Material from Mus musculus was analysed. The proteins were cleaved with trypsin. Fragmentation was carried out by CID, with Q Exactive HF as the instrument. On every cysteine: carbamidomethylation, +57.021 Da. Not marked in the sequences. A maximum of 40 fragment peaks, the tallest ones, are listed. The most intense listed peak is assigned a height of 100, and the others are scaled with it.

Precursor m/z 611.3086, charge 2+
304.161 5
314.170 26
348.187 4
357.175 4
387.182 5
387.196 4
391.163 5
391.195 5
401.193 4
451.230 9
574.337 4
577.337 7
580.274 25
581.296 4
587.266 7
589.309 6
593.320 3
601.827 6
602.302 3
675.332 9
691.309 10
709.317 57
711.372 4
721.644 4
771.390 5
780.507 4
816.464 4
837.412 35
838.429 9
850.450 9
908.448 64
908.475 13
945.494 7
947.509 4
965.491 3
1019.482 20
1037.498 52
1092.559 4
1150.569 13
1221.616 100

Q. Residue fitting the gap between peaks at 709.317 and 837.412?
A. gap=128.095; residue=lysine (K); residue mass=128.095

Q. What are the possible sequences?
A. ALEAKEEFER
Assignment confidence: confident, 99%
Competing matches: nothing close

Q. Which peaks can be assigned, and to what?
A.
304.161	y2
451.230	y3
580.274	y4
709.317	y5
837.412	y6
908.448	y7
1037.498	y8
1150.569	y9
314.170	b3
771.390	b7
691.309	y5-H2O
1019.482	y8-H2O
602.302	p-H2O 2+
1221.616	p

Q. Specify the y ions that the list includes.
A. y2, y3, y4, y5, y6, y7, y8 and y9.

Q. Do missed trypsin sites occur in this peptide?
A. missed=1; after K5.

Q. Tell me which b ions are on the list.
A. b3 and b7.